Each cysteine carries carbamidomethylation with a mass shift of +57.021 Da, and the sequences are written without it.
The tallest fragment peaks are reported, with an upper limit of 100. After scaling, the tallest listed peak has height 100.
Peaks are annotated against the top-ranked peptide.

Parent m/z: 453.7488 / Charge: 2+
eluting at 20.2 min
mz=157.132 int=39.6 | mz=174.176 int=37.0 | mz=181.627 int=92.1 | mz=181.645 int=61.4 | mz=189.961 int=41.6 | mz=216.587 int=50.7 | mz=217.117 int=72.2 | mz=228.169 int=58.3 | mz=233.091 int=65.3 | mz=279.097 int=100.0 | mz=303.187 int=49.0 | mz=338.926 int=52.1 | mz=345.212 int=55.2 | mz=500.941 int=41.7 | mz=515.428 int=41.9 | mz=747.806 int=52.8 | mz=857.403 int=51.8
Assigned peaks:
| m/z | ion |
|---|---|
| 279.10 | b2 |
| 217.12 | y2 |
| 345.21 | y3 |
Call: YDAIVKPT
Certainty: 55%

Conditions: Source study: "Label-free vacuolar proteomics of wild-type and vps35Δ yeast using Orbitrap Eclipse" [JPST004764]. Sample from Saccharomyces cerevisiae. The study asks which proteins, especially retromer cargoes, accumulate in the vacuole when the retromer subunit Vps35 is missing. Vacuoles were isolated from wild-type and vps35 deletion budding yeast grown to stationary phase and compared by label-free proteomics. Conditions of this sample: strain: BY4741; material: isolated vacuoles; genotype: wild type; time: stationary phase. Enzymatic digestion was performed using trypsin. The instrument was Orbitrap Eclipse, and the fragmentation method was HCD.